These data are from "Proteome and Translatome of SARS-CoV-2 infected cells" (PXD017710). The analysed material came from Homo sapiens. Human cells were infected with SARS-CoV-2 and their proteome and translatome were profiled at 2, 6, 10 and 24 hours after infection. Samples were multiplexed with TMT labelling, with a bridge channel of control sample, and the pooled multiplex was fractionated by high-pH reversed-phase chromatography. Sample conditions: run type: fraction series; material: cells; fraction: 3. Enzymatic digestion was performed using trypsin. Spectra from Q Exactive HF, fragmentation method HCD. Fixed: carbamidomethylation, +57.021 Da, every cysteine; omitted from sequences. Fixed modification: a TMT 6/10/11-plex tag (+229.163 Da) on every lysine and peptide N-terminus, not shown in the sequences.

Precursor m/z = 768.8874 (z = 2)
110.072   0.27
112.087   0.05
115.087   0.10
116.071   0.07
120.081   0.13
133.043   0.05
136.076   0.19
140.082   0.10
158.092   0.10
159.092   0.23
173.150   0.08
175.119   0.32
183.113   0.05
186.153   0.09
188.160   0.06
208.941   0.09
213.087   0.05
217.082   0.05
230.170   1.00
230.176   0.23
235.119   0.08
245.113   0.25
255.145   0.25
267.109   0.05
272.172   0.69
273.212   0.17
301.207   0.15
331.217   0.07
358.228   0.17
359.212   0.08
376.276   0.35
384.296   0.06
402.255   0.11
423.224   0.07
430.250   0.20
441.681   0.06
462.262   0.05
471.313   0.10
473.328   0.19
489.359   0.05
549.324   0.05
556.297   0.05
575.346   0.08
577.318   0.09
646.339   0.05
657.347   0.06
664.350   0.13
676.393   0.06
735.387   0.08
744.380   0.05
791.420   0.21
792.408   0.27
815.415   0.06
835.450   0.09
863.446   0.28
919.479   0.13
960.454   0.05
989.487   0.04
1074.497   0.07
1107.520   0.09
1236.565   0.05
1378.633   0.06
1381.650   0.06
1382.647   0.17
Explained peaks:
mz,ion
175.119,y1 +R
272.172,y2 +P
960.454,y9
1107.520,y10 +F
1236.565,y11 +E
301.207,b1 +A
430.250,b2 +E
577.318,b3 +F
664.350,b4 +S
735.387,b5 +A
792.408,b6 +G
863.446,b7 +A
158.092,y1-NH3
255.145,y2-NH3
646.339,b4-H2O
273.212,a1
402.255,a2
549.324,a3
835.450,a7
112.087,imm(R-NH3)
120.081,imm(F)
159.092,imm(W)
230.170,cleaved tag
Suggested sequence: AEFSAGAWSEPR 99%
Monoisotopic mass: 1535.7571 Da
Precursor mass error: +2.0 ppm
Explained intensity: 52%
Bonds covered: 9 of 11
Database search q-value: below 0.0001
Protein's organism: Homo sapiens
Neutral mass: 1535.760 Da